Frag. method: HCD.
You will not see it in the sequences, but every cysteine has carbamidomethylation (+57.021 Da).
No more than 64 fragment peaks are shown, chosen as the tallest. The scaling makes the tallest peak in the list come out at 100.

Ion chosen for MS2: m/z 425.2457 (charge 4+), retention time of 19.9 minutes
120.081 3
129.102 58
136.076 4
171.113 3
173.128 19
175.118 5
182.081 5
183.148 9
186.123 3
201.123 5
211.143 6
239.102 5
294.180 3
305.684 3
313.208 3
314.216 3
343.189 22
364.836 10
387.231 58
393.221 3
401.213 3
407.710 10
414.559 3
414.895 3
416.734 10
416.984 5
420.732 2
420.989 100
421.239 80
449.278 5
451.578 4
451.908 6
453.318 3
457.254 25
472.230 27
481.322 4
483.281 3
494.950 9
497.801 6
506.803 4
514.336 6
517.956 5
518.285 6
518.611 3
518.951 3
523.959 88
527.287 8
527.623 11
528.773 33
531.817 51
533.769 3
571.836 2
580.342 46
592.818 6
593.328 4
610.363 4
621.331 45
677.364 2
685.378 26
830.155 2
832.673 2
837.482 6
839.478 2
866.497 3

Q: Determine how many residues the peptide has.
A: It contains 14 residues.

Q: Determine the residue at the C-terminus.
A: R, that is, arginine.

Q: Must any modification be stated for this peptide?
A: No, none to report.

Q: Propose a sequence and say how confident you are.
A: KSIKGKLEEQRPER (0.99)

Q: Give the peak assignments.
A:
* 173.128 = SI-CO internal
* 175.118 = y1
* 186.123 = KG internal
* 201.123 = SI internal
* 313.208 = b6-NH3++
* 314.216 = KGK internal
* 343.189 = y5++
* 393.221 = y13++++
* 401.213 = y3
* 407.710 = y6++
* 414.559 = y10+++
* 414.895 = y10+++ M+1
* 420.989 = prec-NH3++++
* 421.239 = prec-NH3++++ M+1
* 457.254 = y11+++
* 472.230 = y7++
* 494.950 = y12+++
* 514.336 = b5
* 523.959 = y13+++
* 528.773 = y8++
* 592.818 = y9++
* 621.331 = y10++
* 685.378 = y5